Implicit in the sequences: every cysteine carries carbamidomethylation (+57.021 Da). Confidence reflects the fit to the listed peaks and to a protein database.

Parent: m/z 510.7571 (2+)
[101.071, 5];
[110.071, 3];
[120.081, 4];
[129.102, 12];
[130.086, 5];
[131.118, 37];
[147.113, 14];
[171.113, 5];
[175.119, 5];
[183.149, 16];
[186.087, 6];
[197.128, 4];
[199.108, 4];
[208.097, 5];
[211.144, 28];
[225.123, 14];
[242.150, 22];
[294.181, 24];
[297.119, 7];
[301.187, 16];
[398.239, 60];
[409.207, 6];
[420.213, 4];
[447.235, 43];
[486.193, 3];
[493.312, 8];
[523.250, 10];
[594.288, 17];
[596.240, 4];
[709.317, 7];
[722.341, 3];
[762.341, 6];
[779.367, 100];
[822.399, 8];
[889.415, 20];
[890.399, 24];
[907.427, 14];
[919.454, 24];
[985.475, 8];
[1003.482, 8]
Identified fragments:
779.367  y7
890.399  y8-NH3
294.181  y2
242.150  b2
889.415  y8-H2O
594.288  y5
907.427  y8
147.113  y1
225.123  b2-NH3
129.102  y1-H2O
523.250  y4
186.087  int(QG)
409.207  y3
762.341  y7-NH3
130.086  y1-NH3
101.071  imm(Q)
120.081  imm(F)
722.341  y6
Hits: {"LQGQANDFK": "99%"}
Theoretical neutral mass: 1019.5036 Da | Precursor mass error: -3.9 ppm | Intensity explained: 50% | Observed mass: 1019.500 Da

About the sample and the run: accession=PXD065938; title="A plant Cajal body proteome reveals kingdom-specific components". The sample was sourced from Nicotiana benthamiana. Sample details: material: leaf nuclear fractions and isolated Cajal bodies; extract: fluorescence-activated sorted nuclei and particles, crosslink reversed; method: label-free, Orbitrap Exploris 480, top20 HCD; pooled peak list. Cleavage enzyme: trypsin. Note that fragments of known charge are reported as if singly charged.